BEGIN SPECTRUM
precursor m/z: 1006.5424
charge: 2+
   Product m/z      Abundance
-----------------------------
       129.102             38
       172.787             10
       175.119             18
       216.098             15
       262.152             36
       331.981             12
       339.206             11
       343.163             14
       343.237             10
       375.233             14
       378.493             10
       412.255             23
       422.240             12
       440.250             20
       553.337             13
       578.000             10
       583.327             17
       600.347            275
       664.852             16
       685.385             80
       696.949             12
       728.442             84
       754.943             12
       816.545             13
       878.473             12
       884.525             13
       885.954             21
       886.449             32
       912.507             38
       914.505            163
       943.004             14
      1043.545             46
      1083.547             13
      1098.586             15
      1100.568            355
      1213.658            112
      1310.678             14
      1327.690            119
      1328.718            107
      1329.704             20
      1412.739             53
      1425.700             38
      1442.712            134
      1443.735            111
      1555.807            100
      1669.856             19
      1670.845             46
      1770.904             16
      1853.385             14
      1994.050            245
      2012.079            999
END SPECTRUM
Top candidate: KLTNLDNLGEGEKPQLSR
P(correct): 99%
Molecular formula: C85H146N26O30; Theoretical neutral mass: 2011.0698 Da; Error: +0.2 ppm; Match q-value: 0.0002; Protein match: 28 kDa heat- and acid-stable phosphoprotein (LOC113491958, A0A7E5V9P2); Protein positions: 93-110; Protein's organism: Trichoplusia ni; Observed mass: 2011.070 Da; Order not fixed by the main ion series: K1-L2, G11-E12, P14-Q15
Annotation: 175.119 = y(1), 216.098 = internal TN, 262.152 = y(2), 343.163 = internal NLD, 343.237 = b(3), 375.233 = y(3), 440.250 = b(4)-NH3, 553.337 = b(5)-NH3, 583.327 = y(5)-NH3, 600.347 = y(5), 685.385 = b(6), 728.442 = y(6), 884.525 = a(8), 885.954 = y(16)^2+, 886.449 = y(16)^2+ isotope, 912.507 = b(8), 914.505 = y(8), 1043.545 = y(9), 1083.547 = y(10)-NH3, 1098.586 = b(10), 1100.568 = y(10), 1213.658 = y(11), 1310.678 = y(12)-NH3, 1327.690 = y(12), 1412.739 = b(13), 1425.700 = y(13)-NH3, 1442.712 = y(13), 1555.807 = y(14), 1669.856 = y(15), 1770.904 = y(16), 2012.079 = prec

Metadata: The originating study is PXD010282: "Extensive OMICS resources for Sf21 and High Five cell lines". The study's record names Spodoptera frugiperda and Trichoplusia ni. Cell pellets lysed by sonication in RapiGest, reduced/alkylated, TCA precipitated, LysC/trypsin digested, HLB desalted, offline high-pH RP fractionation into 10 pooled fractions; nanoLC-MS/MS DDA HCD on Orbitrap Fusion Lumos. Experimental condition: strain: High Five; material: cells; extract: tryptic peptides, high pH reversed-phase prefractionated; method: MaxQuant Andromeda peak list, HCD FTMS. Proteins were digested with trypsin. Charge deconvolution was applied to those fragments whose charge was readable.